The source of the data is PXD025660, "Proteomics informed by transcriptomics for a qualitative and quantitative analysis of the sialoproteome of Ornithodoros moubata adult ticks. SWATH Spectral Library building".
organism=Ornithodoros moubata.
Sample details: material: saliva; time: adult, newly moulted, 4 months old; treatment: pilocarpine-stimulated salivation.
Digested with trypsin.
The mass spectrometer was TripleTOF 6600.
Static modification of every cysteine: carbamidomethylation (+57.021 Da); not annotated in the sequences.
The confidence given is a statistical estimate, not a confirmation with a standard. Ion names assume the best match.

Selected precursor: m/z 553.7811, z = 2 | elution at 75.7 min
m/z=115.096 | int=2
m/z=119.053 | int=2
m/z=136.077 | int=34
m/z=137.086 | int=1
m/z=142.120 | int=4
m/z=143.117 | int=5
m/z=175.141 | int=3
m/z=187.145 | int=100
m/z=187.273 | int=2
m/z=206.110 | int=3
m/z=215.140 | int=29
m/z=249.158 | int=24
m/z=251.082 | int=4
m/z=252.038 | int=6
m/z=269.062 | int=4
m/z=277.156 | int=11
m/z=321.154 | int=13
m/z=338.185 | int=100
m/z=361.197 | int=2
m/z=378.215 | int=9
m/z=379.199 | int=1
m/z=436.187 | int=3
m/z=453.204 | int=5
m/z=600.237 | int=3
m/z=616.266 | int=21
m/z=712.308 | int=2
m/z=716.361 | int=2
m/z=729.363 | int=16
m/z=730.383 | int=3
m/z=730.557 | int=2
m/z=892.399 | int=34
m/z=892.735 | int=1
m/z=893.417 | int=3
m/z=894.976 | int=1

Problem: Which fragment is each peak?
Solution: y2 (338.19); y3 (453.20); y4 (616.27); y5 (729.36); y6 (892.40); b2 (215.14); b3 (378.22); y2-NH3 (321.15); y3-NH3 (436.19); y5-NH3 (712.31); a2 (187.15); int LY-CO (249.16); int LY (277.16); immonium Y (136.08); y6 iso1 (893.42)

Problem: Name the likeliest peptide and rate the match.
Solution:
1) TLYLYDYR, 99%